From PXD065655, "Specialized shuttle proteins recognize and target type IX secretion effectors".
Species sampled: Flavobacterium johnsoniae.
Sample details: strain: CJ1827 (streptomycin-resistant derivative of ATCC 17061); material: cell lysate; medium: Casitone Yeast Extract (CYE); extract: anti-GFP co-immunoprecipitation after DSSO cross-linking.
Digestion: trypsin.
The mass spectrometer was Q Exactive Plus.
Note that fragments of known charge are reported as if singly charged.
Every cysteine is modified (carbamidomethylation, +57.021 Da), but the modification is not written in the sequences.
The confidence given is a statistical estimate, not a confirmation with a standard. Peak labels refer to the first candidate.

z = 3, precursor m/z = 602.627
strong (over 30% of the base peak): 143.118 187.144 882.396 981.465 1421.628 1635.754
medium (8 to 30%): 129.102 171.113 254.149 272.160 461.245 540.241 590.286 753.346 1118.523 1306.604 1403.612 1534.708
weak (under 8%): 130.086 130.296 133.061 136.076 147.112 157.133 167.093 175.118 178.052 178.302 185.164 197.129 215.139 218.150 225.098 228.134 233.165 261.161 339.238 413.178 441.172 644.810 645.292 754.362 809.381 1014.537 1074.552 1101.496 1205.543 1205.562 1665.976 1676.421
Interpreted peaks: {"Y immonium": 136.076, "a2": 143.118, "b2": 171.113, "y1": 175.118, "int(IT-CO)": 187.144, "int(IT-H2O)": 197.129, "int(IT)": 215.139, "int(SH)": 225.098, "b3-H2O": 254.149, "b3": 272.160, "int(N(deam)TSH)": 441.172, "y4": 461.245, "y5": 590.286, "y11-H2O++": 644.810, "y11-NH3++": 645.292, "y6": 753.346, "y14-H2O++": 809.381, "y7": 882.396, "y8": 981.465, "y9-NH3": 1101.496, "y9": 1118.523, "y10": 1205.562, "y11": 1306.604, "y12-H2O": 1403.612, "y12": 1421.628, "y13": 1534.708, "y14": 1635.754}
Match: GITIN(deam)TSHVEYETANR
Probability: 0.98
Other possibilities: none close
Theoretical neutral mass: 1804.8592 Da
Intensity explained: 85%
Cleavages seen: 12 of 15
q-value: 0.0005
Source protein: Elongation factor Tu (tuf, A5FIJ9)
Taxon: Flavobacterium johnsoniae
Neutral mass: 1804.859 Da